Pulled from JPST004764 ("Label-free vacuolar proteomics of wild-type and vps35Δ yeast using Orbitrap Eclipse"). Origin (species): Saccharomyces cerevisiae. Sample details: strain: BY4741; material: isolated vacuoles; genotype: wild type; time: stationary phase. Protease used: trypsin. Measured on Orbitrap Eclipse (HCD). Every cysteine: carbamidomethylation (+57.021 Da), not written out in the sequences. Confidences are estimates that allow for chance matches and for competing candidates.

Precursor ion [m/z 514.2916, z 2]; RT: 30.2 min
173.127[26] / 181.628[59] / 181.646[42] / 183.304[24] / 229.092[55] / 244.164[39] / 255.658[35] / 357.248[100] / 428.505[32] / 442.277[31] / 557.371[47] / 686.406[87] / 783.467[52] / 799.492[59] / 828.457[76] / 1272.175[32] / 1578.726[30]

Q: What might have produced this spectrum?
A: NNLESLPLK (very strong)

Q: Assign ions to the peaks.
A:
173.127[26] [none] / 181.628[59] [none] / 181.646[42] [none] / 183.304[24] [none] / 229.092[55] [b2] / 244.164[39] [none] / 255.658[35] [none] / 357.248[100] [y3] / 428.505[32] [none] / 442.277[31] [none] / 557.371[47] [none] / 686.406[87] [y6] / 783.467[52] [none] / 799.492[59] [y7] / 828.457[76] [none] / 1272.175[32] [none] / 1578.726[30] [none]